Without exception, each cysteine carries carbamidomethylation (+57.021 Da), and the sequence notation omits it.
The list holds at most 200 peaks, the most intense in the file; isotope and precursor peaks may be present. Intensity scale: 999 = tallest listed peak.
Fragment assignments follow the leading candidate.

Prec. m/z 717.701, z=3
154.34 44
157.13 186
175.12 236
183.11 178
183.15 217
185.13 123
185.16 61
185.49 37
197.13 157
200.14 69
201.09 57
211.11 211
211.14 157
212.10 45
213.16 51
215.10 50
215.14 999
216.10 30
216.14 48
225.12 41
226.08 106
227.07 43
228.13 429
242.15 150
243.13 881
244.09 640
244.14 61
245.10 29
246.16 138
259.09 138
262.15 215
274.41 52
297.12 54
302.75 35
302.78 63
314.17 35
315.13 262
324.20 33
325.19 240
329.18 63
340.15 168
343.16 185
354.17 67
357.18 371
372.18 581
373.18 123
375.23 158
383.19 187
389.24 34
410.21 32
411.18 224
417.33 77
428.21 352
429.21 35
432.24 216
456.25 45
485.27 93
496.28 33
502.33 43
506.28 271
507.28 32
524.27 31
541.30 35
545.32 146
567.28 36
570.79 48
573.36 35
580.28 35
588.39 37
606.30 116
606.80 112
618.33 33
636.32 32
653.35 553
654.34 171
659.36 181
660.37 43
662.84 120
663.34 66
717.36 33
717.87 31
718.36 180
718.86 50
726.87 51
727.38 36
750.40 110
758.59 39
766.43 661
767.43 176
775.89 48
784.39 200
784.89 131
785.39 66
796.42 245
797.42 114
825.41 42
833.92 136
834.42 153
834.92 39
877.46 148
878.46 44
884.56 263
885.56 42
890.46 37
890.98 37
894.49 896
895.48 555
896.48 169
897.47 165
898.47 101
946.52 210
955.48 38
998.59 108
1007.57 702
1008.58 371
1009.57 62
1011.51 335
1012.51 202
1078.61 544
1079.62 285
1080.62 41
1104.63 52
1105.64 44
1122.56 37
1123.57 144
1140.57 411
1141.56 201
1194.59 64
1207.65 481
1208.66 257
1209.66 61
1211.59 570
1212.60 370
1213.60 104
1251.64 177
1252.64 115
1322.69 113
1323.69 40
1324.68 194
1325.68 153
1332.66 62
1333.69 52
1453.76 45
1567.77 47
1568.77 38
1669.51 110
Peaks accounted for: 175.12 (y(1)), 246.16 (y(2)), 432.24 (y(3)), 545.32 (y(4)), 659.36 (y(5)), 796.42 (y(6)), 897.47 (y(7)), 1011.51 (y(8)), 570.79 (y(9) 2+), 1211.59 (y(10)), 606.30 (y(10) 2+), 1324.68 (y(11)), 662.84 (y(11) 2+), 726.87 (y(12) 2+), 1567.77 (y(13)), 784.39 (y(13) 2+), 833.92 (y(14) 2+), 890.46 (y(15) 2+), 243.13 (b(2)), 372.18 (b(3)), 485.27 (b(4)), 1140.57 (b(10)), 825.41 (y(14)-NH3 2+), 225.12 (b(2)-H2O), 354.17 (b(3)-H2O), 1122.56 (b(10)-H2O), 1123.57 (b(10)-NH3), 215.14 (a(2)), 297.12 (int AEN-H2O), 314.17 (int LAE), 315.13 (int AEN), 343.16 (int VDQ), 357.18 (int DQL), 456.25 (int LVDQ), 216.14 (a(2) 13C), 244.14 (b(2) 13C), 373.18 (b(3) 13C), 606.80 (y(10) 2+ 13C), 660.37 (y(5) 13C), 663.34 (y(11) 2+ 13C), 727.38 (y(12) 2+ 13C), 784.89 (y(13) 2+ 13C), 785.39 (y(13) 2+ 13C2), 797.42 (y(6) 13C), 834.42 (y(14) 2+ 13C), 834.92 (y(14) 2+ 13C2), 898.47 (y(7) 13C), 1012.51 (y(8) 13C), 1141.56 (b(10) 13C), 1212.60 (y(10) 13C), 1213.60 (y(10) 13C2), 1325.68 (y(11) 13C), 1568.77 (y(13) 13C)
Assignment: LEELVDQLAENTHNLWAR, probability 99%
Chemical formula: C94H147N27O31
Theoretical neutral mass: 2150.0756 Da
Explained intensity: 41%
Stretches of unproven order: L1-E2
Likely also present: LAGADIETYLLEK [z=2] - 185.13 (b(2)), 242.15 (b(3)), 389.24 (y(3)), 428.21 (b(5)), 541.30 (b(6)), 895.48 (y(7)), 1251.64 (y(11)), 1322.69 (y(12))

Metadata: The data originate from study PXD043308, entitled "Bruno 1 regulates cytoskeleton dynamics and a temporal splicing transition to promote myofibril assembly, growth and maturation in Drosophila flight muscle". The sample was sourced from Drosophila melanogaster. The sample: material: flight muscle. Digest: trypsin. Setup: Q Exactive HF, HCD.